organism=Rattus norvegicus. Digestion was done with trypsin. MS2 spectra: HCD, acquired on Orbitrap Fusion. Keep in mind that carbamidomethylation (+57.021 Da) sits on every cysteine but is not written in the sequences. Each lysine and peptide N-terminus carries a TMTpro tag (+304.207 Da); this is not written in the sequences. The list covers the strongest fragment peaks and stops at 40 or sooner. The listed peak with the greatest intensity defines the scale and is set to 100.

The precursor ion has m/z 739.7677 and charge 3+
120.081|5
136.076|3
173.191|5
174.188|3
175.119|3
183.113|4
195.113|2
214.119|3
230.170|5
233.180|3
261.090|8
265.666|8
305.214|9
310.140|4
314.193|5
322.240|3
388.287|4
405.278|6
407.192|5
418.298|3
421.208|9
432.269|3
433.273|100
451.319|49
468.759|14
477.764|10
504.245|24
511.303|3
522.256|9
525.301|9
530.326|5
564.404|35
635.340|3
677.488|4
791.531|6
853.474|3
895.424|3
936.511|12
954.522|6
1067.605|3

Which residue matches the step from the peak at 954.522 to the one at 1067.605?
The distance between the peaks is 113.083, which fits the residue mass of leucine or isoleucine (L/I), 113.084.

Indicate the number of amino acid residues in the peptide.
Residue count: 14.

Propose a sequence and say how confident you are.
QPPPETIMEVNLLK 99%

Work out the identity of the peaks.
int PP 195.113
int VN 214.119
int ME 261.090
whole tag 305.214
a1 405.278
int PPPE 421.208
b1 433.273
y1 451.319
int PPPET 522.256
b2 530.326
y2 564.404
int PPPETI 635.340
y3 677.488
y4 791.531
b5 853.474
b6-H2O 936.511
b6 954.522
b7 1067.605

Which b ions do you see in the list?
b1, b2, b5, b6 and b7.

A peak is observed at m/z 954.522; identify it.
m/z 954.522 is b6: the first 6 residues (QPPPET), charge 1+.

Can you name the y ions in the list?
y1, y2, y3 and y4.

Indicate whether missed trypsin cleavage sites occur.
There are none.